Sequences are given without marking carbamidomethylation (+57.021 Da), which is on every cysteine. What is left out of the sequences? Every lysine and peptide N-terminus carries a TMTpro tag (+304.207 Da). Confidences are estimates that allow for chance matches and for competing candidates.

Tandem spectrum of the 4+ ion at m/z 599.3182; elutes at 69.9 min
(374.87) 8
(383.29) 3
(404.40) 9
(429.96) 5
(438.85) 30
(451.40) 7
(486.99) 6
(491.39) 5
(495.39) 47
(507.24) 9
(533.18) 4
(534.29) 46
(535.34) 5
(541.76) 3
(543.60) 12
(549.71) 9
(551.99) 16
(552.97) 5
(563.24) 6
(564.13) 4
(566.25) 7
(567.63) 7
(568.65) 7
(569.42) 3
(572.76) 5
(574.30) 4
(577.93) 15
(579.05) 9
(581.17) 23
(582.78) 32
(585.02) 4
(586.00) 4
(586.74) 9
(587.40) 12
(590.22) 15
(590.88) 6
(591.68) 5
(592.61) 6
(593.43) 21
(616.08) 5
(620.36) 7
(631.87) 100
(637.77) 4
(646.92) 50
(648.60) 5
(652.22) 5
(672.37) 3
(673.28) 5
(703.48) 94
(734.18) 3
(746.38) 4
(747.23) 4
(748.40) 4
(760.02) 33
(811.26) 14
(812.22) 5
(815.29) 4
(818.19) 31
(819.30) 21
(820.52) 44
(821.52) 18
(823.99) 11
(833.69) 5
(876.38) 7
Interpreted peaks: 581.17 y5 | 582.78 y10++ | 646.92 y11++ | 703.48 y12++ | 760.02 y13++ | 507.24 y13+++ | 823.99 y14++ | 549.71 y14+++ | 404.40 b1 | 491.39 b2 | 620.36 b3 | 748.40 b4 | 374.87 b4++ | 876.38 b5 | 551.99 b7++
Match: VSEQQLLEDCGIHLGVHR
Estimated probability: 99%
PTMs: only the fixed ones | Theoretical neutral mass: 2393.2446 Da | Bond coverage: 9 of 17 | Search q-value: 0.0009 | Observed mass: 2393.244 Da

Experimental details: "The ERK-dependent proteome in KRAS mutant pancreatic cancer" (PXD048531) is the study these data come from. In terms of species, the sample is from Homo sapiens. Experimental condition: material: cultured cells; health: pancreatic ductal adenocarcinoma (KRAS mutant); extract: total peptides (global proteome); multiplexed conditions: SCH772984 1 uM vs vehicle (DMSO), 1 h and 24 h; fraction: 16. Proteolytic enzyme: trypsin. Mass spectrometer: Orbitrap Fusion Lumos. Fragmentation method: CID. Fragment masses are of low resolution, good to about 0.5 m/z.